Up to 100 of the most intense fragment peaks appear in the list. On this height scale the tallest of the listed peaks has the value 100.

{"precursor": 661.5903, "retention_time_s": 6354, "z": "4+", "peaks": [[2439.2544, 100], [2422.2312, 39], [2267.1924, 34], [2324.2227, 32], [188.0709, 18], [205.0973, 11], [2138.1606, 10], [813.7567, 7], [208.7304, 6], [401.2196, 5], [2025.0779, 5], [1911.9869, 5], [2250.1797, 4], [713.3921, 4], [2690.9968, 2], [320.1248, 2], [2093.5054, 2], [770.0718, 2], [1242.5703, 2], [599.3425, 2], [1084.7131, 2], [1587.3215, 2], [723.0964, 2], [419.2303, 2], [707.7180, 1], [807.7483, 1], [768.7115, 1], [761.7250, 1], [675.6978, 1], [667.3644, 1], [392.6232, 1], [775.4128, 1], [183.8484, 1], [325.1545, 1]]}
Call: RRSNVRVITDENWRELLEGDW (90%)
PTMs: none
Theoretical neutral mass: 2642.3313 Da
Precursor error: +0.3 ppm
Intensity explained: 83%
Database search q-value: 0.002
Organism: Homo sapiens
Precursor neutral mass: 2642.332 Da
Stretches of unproven order: R1-D10, E11-E15
Peak identities: 205.0973 -> y1, 320.1248 -> y2, 599.3425 -> b10^2, 675.6978 -> b16^3, 713.3921 -> b17^3, 775.4128 -> b19^3, 813.7567 -> b20^3, 1911.9869 -> b15, 2025.0779 -> b16, 2138.1606 -> b17, 2250.1797 -> b18-NH3, 2267.1924 -> b18, 2324.2227 -> b19, 2422.2312 -> b20-NH3, 2439.2544 -> b20

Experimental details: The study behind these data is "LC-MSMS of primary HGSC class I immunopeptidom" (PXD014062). The sample material stems from Homo sapiens. Sample details: material: ovarian tumor tissue; clinical group: high-grade serous ovarian carcinoma; extract: MHC class I immunoprecipitated peptides (W6/32). No enzymatic digestion preceded the measurement of these peptides. Which instrument? Q Exactive HF.